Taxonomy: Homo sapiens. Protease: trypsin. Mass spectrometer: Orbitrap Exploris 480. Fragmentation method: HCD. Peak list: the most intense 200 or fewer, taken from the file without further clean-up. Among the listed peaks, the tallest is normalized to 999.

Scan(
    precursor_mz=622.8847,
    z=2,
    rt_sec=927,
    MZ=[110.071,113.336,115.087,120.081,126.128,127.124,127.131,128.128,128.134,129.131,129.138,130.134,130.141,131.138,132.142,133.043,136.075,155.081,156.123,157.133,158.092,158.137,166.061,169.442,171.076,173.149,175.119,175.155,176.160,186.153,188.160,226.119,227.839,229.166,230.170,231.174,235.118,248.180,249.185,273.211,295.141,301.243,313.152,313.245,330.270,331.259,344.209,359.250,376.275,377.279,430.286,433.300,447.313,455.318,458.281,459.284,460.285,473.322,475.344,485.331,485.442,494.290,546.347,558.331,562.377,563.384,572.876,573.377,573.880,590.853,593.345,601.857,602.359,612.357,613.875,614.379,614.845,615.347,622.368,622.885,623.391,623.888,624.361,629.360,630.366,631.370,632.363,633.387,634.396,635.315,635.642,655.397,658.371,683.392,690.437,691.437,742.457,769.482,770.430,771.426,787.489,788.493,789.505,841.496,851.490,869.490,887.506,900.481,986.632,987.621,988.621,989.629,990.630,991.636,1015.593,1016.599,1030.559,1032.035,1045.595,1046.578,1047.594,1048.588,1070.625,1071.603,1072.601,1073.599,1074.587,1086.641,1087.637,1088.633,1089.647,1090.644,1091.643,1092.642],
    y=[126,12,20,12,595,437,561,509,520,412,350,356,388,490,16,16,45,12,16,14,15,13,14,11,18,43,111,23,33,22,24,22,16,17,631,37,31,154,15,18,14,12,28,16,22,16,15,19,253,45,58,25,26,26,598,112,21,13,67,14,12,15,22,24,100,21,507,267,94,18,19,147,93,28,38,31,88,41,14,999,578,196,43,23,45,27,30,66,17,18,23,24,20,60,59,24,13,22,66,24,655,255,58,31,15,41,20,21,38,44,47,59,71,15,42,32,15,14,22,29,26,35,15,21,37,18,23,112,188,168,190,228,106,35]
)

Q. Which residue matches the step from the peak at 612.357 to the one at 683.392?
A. A gap of 71.035 fits alanine (A), residue mass 71.037.

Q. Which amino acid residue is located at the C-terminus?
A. K, that is, lysine.

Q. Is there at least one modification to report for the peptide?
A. Yes, the peptide has a TMT 6/10/11-plex tag on the N-terminus, succinylation on K1 and a TMT 6/10/11-plex tag on K7.

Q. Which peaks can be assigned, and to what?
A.
376.28: y(1)+
475.34: y(2)+
562.38: y(3)+
690.44: y(5)+
787.49: y(6)+
458.28: b(1)+
612.36: b(3)+
683.39: b(4)+
770.43: b(5)+
869.49: b(6)+
359.25: y(1)-NH3+
769.48: y(6)-H2O+
851.49: b(6)-H2O+
430.29: a(1)+
655.40: a(4)+
841.50: a(6)+
613.88: p-H2O++
622.89: p++
226.12: internal PGA
313.15: internal PGAS
230.17: tag ion
126.13: tag reporter
127.12: tag reporter
127.13: tag reporter
128.13: tag reporter
128.13: tag reporter
129.13: tag reporter
129.14: tag reporter
130.13: tag reporter
130.14: tag reporter
131.14: tag reporter
132.14: tag reporter isotope
231.17: tag ion isotope
377.28: y(1)+ isotope
459.28: b(1)+ isotope
460.29: b(1)+ 2nd isotope
563.38: y(3)+ isotope
614.38: p-H2O++ isotope
623.39: p++ isotope
623.89: p++ 2nd isotope
691.44: y(5)+ isotope
788.49: y(6)+ isotope

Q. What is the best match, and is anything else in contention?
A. {"[TMT6plex]-K[Succinyl]PGASVK[TMT6plex]": "90%"}

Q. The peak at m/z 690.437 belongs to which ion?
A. It is y(5)+ at m/z 690.437: the last 5 residues (GASVK), charge 1+.